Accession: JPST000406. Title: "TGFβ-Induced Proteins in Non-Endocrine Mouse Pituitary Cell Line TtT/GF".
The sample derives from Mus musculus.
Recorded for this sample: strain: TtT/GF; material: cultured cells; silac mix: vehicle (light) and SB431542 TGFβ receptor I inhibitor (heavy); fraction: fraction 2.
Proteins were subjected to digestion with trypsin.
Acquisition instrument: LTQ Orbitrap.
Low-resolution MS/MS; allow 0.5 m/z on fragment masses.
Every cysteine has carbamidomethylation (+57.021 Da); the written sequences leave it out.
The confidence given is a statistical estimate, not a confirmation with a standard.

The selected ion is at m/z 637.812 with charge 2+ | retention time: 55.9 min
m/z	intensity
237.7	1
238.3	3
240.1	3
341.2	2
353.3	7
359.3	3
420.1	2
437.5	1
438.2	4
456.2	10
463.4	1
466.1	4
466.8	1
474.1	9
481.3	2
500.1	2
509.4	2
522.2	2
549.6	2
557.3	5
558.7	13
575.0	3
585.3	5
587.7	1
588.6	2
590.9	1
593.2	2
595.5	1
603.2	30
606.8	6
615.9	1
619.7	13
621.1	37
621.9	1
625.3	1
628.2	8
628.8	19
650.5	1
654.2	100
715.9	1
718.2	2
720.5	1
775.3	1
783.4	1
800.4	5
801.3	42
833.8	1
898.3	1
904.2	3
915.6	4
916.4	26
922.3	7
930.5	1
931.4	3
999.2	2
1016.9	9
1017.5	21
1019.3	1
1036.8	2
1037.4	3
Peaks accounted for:
- y2 +GR(+6), 238.3
- y3 +D, 353.3
- y4 +F, 500.1
- y5 +G, 557.3
- y6 +P, 654.2
- y7 +F, 801.3
- y8 +D, 916.4
- y9 +T, 1017.5
- y10(2+) +V, 558.7
- b4, 359.3
- b5 +D, 474.1
- b6 +F, 621.1
- b9 +PGF, 922.3
- b10 +D, 1037.4
- b3-18, 240.1
- b4-18, 341.2
- b5-18, 456.2
- b6-18, 603.2
- a6, 593.2
- precursor-18(2+), 628.8
- b6+i, 621.9
Best match: GTVTDFPGFDGR(+6)
Confidence in the match: high, 99%
Formula: C50[13C]6H81N15O19
Cleavages seen: 9 of 11
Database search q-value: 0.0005
Protein: Annexin A5 (Anxa5, P48036)
Location: 5-16
Taxon: Mus musculus
Residues the ladder does not order: G1-T2, G11-R12